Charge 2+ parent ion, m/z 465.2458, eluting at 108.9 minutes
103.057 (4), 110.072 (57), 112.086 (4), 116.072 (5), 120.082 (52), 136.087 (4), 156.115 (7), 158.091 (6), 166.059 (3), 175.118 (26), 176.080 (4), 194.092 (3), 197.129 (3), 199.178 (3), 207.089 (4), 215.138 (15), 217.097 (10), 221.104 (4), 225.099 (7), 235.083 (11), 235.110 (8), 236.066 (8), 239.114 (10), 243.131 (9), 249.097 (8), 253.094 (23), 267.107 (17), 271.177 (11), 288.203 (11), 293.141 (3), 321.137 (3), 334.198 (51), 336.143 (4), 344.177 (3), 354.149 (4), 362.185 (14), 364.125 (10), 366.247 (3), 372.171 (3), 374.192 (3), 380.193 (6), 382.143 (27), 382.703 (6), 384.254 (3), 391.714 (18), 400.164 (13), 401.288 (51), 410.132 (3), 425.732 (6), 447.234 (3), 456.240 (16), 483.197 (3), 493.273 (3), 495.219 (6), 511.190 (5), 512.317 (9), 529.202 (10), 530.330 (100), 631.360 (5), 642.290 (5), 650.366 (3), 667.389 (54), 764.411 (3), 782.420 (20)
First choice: FDHELIR
Assignment confidence: low
Lower-ranked matches: FDHELLR (low)
Mass alone cannot separate the I and L versions.
Observed mass: 928.477 Da
Annotation for the leading candidate:
  110.072 immonium H
  112.086 immonium R-NH3
  120.082 immonium F
  158.091 y1-NH3
  175.118 y1
  225.099 int(DH-CO)
  235.110 a2
  239.114 int(HE-CO)
  249.097 int(HE-H2O)
  253.094 int(DH)
  267.107 int(HE)
  271.177 y2-NH3
  288.203 y2
  334.198 y5^2+
  362.185 int(HEL-H2O)
  372.171 a3
  380.193 int(HEL)
  382.703 y6-H2O^2+
  391.714 y6^2+
  400.164 b3
  401.288 y3
  456.240 parent-H2O^2+
  495.219 int(DHEL)
  511.190 b4-H2O
  512.317 y4-H2O
  529.202 b4
  530.330 y4
  642.290 b5
  650.366 y5-NH3
  667.389 y5
  764.411 y6-H2O
  782.420 y6

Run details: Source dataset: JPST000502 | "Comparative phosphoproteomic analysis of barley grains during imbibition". Recorded for this sample: organism: Hordeum vulgare; strain: Golden Promise; material: embryo; extract: phosphopeptide enrichment (HAMMOC, titania). Proteins were subjected to digestion with trypsin. Data were collected on TripleTOF 5600.